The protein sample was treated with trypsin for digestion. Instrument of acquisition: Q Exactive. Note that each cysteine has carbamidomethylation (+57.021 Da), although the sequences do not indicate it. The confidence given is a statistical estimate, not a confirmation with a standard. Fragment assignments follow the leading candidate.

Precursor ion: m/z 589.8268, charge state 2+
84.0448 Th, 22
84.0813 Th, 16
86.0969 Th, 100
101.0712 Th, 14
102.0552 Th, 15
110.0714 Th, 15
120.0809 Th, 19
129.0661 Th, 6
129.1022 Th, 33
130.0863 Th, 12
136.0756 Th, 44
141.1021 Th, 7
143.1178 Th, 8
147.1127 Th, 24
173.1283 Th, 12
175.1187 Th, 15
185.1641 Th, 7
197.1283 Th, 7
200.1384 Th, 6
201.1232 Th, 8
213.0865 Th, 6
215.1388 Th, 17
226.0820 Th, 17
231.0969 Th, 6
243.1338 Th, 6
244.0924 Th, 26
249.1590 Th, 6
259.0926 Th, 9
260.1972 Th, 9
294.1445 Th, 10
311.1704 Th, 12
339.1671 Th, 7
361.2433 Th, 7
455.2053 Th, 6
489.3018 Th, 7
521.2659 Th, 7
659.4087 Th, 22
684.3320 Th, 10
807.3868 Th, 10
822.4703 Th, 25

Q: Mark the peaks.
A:
  147.1127 y1
  260.1972 y2
  361.2433 y3
  489.3018 y4
  659.4087 y6
  822.4703 y7
  244.0924 b2
  129.1022 y1-H2O
  130.0863 y1-NH3
  226.0820 b2-H2O
  339.1671 b3-H2O
  102.0552 a1
  197.1283 TL-H2O internal
  215.1388 TL internal
  84.0448 imm(E-H2O)
  84.0813 imm(K-NH3)
  86.0969 imm(L/I)
  101.0712 imm(Q)
  136.0756 imm(Y)

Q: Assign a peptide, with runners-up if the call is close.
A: ENIYAVQTLK
Match confidence: 0.99
Also possible: -

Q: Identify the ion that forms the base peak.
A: Identity of m/z 86.0969: imm(L/I) - the immonium ion of leucine or isoleucine.

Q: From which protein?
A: Epsin-1 isoform X1 (epn1a, A0AC58HG26), residues 98 to 107; number of other genes with the same peptide: 1.

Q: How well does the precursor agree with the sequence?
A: The calculated value is m/z 589.8244, and the resulting error is +4.0 ppm.

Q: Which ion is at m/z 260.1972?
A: m/z 260.1972 corresponds to y2, i.e. the last 2 residues (LK), charge 1+.